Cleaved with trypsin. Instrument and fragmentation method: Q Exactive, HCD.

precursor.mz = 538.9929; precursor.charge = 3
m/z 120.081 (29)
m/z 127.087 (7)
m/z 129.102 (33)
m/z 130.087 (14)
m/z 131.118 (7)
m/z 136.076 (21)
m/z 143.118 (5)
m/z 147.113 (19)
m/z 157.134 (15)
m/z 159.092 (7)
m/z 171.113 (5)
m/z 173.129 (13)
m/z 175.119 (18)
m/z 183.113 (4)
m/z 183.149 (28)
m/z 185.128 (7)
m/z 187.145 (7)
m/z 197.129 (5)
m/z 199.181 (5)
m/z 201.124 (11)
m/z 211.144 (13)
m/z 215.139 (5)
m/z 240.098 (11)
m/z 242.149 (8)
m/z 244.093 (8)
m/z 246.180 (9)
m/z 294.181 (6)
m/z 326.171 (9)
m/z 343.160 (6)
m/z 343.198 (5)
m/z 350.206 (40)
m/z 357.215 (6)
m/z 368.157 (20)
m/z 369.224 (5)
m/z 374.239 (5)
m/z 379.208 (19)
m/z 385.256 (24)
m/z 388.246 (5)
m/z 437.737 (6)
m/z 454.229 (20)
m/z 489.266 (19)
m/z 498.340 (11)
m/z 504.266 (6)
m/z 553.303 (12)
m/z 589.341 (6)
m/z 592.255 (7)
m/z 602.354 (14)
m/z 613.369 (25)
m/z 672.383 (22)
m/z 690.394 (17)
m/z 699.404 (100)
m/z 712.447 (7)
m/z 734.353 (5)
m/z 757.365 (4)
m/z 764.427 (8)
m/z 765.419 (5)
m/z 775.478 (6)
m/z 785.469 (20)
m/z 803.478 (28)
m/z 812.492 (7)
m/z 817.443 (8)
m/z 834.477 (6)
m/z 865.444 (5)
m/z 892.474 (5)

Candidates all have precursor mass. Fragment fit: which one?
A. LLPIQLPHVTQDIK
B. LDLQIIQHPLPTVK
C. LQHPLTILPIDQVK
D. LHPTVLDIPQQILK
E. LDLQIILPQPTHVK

LQHPLTILPIDQVK, option C. Matching b and y ions: 1 for A, 2 for B, 13 for C, 2 for D and 2 for E.

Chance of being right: 99%
Assignments: y(1) = 147.113 | y(2) = 246.180 | y(3) = 374.239 | y(4) = 489.266 | y(5) = 602.354 | y(6) = 699.404 | y(6)++ = 350.206 | y(7) = 812.492 | b(2) = 242.149 | b(3) = 379.208 | b(5) = 589.341 | b(6) = 690.394 | b(7) = 803.478 | y(1)-H2O = 129.102 | y(1)-NH3 = 130.087 | y(3)-NH3 = 357.215 | b(6)-H2O = 672.383 | b(7)-H2O = 785.469 | a(7) = 775.478 | internal-PL-CO = 183.149 | internal-LT-CO = 187.145 | internal-LT-H2O = 197.129 | internal-PL = 211.144 | internal-LT = 215.139 | internal-DQ = 244.093 | internal-PID = 326.171 | internal-DQV = 343.160 | internal-PIDQ = 454.229 | internal-PIDQV = 553.303